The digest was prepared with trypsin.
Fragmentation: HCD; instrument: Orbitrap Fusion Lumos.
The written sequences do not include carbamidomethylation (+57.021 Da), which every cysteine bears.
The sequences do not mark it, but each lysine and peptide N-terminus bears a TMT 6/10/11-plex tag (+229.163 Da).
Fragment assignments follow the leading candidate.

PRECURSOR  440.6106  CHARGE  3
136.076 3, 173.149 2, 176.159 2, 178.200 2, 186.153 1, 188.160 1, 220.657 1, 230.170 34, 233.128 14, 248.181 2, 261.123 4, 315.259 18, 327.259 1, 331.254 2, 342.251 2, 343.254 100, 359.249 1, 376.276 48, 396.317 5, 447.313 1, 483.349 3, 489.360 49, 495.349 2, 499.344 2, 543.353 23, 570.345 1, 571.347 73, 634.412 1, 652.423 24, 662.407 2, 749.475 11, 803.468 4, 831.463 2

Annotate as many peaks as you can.
b1+ = 343.254 | b3+ = 571.347 | y2+ = 489.360 | y1+ = 376.276 | whole tag = 230.170 | y3+ = 652.423 | a3+ = 543.353 | a1+ = 315.259 | PY-CO internal = 233.128 | y4+ = 749.475 | a5+ = 803.468 | PY internal = 261.123 | Y immonium = 136.076 | b5+ = 831.463 | y1-NH3+ = 359.249 | y3-H2O+ = 634.412

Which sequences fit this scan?
LPMPYLK - confident, 99%

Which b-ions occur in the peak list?
b1, b3 and b5.

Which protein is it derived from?
Selenium-binding protein 2 (Selenbp2, Q63836), residues 63 to 69; number of other genes with the same peptide: 1.

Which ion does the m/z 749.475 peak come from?
The ion at m/z 749.475 is y4+, corresponding to the last 4 residues (PYLK), charge 1+.